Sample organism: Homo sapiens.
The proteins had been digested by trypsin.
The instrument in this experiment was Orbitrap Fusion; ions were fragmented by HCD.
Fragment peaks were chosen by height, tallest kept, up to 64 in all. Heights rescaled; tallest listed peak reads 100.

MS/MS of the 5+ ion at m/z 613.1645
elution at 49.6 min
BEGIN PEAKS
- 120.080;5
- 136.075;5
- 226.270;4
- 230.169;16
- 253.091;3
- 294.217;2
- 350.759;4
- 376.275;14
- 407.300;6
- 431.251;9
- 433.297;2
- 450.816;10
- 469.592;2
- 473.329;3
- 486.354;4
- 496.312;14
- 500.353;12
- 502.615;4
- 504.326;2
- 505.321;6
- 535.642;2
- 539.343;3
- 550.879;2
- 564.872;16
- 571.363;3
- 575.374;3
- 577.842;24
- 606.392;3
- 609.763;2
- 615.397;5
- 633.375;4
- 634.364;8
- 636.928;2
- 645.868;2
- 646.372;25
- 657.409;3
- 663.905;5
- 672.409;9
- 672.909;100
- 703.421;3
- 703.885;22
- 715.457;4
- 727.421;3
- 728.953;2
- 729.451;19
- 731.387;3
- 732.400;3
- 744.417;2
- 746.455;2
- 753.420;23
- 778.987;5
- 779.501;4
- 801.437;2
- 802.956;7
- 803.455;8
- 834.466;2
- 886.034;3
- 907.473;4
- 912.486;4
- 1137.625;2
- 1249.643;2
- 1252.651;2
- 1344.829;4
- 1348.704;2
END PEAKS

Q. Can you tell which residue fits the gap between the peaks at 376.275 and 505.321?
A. The distance between the peaks is 129.046, which fits the residue mass of glutamate (E), 129.043.

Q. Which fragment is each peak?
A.
- 376.275: y1 +K[+229.1629]
- 505.321: y2 +E
- 634.364: y3 +E
- 496.312: y4^2+ +K[+229.1629]
- 577.842: y5^2+ +Y
- 646.372: y6^2+ +H
- 431.251: y6^3+
- 703.885: y7^2+ +D
- 469.592: y7^3+
- 753.420: y8^2+ +V
- 502.615: y8^3+
- 802.956: y9^2+ +V
- 535.642: y9^3+
- 294.217: b1^2+ +[+229.1629]-K[+229.1629]
- 350.759: b2^2+ +L
- 407.300: b3^2+ +I
- 450.816: b4^2+ +S
- 500.353: b5^2+ +V
- 564.872: b6^2+ +E
- 615.397: b7^2+ +T
- 672.909: b8^2+ +D
- 729.451: b9^2+ +I
- 778.987: b10^2+ +V
- 886.034: b12^2+ +VD
- 744.417: y8-18^2+
- 606.392: b7-18^2+
- 663.905: b8-18^2+
- 609.763: p-17^5+
- 253.091: DH internal
- 136.075: immonium Y
- 230.169: intact tag
- 803.455: y9^2+ 13C

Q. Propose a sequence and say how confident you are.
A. [+229.1629]-K[+229.1629]LISVETDIVVDHYK[+229.1629]EEK[+229.1629] [confident, 99%]

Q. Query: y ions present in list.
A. y1, y2, y3, y4, y5, y6, y7, y8 and y9.

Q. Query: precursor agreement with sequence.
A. The m/z should be 613.1649 in theory, so the error is -0.7 ppm.